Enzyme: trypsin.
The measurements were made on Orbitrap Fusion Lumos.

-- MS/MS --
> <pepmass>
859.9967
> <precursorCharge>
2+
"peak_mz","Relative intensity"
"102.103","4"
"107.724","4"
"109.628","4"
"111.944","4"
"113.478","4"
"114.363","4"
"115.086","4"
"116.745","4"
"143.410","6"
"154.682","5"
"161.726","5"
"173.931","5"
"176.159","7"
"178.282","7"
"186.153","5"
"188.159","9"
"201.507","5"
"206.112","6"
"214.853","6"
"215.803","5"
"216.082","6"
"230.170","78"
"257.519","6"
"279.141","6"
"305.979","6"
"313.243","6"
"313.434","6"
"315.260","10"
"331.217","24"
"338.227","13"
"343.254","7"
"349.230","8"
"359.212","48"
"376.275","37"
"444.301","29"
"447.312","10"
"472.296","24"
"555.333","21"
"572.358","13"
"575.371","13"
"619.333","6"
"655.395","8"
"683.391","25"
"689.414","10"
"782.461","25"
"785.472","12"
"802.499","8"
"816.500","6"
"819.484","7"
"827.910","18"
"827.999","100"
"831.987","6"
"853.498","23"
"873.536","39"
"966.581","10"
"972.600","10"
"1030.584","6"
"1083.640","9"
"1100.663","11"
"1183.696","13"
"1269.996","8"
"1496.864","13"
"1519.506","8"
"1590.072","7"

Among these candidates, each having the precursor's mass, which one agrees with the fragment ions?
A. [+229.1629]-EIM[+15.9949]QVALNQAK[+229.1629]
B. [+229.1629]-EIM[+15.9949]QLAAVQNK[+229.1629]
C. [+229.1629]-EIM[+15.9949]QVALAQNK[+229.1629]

Option A: [+229.1629]-EIM[+15.9949]QVALNQAK[+229.1629]. Ion types: b and y; matched: 12 for A, 6 for B and 10 for C.

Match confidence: firm
Labelled peaks: {"precursor-CH4SO++": 828.00, "whole tag": 230.17, "b1": 359.21, "y6": 873.54, "y1": 376.28, "a2": 444.30, "b5-CH4SO": 782.46, "b4-CH4SO": 683.39, "b2": 472.30, "a1": 331.22, "b6-CH4SO": 853.50, "b3-CH4SO": 555.33, "y9-CH4SO": 1183.70, "y3": 575.37, "y5-NH3": 785.47, "y8": 1100.66, "b7-CH4SO": 966.58, "y2": 447.31, "y4": 689.41, "y7": 972.60, "y8-NH3": 1083.64, "y5": 802.50, "b7": 1030.58, "b3": 619.33}